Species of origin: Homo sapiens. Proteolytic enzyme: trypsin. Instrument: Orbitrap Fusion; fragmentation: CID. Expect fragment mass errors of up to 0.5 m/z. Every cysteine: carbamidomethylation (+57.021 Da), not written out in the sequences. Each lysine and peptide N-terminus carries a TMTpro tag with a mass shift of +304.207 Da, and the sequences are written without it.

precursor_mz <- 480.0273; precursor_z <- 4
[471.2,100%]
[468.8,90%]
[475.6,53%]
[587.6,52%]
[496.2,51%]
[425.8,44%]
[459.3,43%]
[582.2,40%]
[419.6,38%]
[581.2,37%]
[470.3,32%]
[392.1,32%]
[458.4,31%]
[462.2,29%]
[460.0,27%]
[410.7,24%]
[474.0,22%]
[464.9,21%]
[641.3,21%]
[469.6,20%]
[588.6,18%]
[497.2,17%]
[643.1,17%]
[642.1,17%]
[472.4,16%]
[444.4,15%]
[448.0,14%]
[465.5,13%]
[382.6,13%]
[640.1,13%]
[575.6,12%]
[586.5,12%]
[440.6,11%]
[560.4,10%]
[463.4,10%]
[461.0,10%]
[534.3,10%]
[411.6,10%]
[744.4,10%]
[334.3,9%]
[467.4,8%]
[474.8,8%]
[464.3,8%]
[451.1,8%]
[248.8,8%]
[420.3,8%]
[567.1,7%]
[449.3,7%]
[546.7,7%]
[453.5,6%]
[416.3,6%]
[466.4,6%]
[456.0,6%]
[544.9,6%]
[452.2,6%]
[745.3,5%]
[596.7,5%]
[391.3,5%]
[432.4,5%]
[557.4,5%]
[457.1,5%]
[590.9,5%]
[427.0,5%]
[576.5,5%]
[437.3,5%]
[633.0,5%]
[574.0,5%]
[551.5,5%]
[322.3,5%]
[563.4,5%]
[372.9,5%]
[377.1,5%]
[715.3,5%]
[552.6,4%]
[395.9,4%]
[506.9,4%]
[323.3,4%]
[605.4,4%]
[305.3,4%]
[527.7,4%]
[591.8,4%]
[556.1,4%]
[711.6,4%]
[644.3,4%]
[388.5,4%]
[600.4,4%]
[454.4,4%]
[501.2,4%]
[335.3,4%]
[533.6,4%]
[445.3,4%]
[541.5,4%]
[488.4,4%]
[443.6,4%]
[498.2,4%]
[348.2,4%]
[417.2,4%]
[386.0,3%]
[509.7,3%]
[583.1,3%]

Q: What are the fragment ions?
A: 496.2 y(4), 643.1 y(5), 744.4 y(6), 470.3 b(3)^2+, 587.6 b(5)^2+, 392.1 b(5)^3+, 425.8 b(6)^3+, 475.6 parent-H2O^4+, 497.2 y(4) isotope, 644.3 y(5) isotope, 745.3 y(6) isotope

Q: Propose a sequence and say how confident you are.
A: TKTPHTFPHSR
P(correct): 0.85

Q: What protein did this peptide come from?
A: Pericentriolar material 1 protein (PCM1, Q15154), residues 77 to 87.

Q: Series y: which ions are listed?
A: y4, y5 and y6.

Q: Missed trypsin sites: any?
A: It contains 1, located after K2.

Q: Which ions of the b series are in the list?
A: b3, b5 and b6.